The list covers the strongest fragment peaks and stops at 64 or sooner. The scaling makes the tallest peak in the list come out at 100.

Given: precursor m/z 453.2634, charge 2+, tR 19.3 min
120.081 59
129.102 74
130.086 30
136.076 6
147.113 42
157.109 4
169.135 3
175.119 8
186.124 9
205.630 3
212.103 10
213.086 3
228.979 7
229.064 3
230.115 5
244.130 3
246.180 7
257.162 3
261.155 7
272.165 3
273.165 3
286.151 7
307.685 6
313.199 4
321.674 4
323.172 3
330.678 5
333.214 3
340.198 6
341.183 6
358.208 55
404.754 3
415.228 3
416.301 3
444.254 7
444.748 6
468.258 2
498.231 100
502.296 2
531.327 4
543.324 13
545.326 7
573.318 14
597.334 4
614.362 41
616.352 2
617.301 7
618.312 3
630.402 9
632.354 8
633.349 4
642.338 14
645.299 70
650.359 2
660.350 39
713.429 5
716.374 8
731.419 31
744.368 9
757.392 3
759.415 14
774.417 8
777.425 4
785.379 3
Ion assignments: 147.11 [y1]; 246.18 [y2]; 333.21 [y3]; 650.36 [y6]; 313.20 [b3]; 205.63 [b4(2+)]; 573.32 [b5]; 660.35 [b6]; 330.68 [b6(2+)]; 759.42 [b7]; 129.10 [y1-H2O]; 130.09 [y1-NH3]; 731.42 [y7-H2O]; 642.34 [b6-H2O]; 321.67 [b6-H2O(2+)]; 632.35 [a6]; 444.25 [precursor-H2O(2+)]; 444.75 [precursor-NH3(2+)]; 136.08 [immonium Y]
Sequences that fit:
  RVGPYSVK	99%
Modifications: none
Elemental formula: C41H68N12O11
Theoretical neutral mass: 904.5131 Da
Error: -0.9 ppm
Share of listed intensity explained: 37%
Bonds covered: 6 of 7
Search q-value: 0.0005
Probably mixed in: REPDFVAGKPNK [z=3] - 261.16 [y2]; 286.15 [b2]; 358.21 [y3]; 498.23 [b4]; 543.32 [y5]; 614.36 [y6]; 645.30 [b5]; 713.43 [y7]; 744.37 [b6]

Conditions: Experimental condition: organism: Metallosphaera javensis; material: whole cells; treatment: none (host monoculture). Cleavage enzyme: trypsin. Note that the data were acquired on Orbitrap Exploris 480 with HCD fragmentation.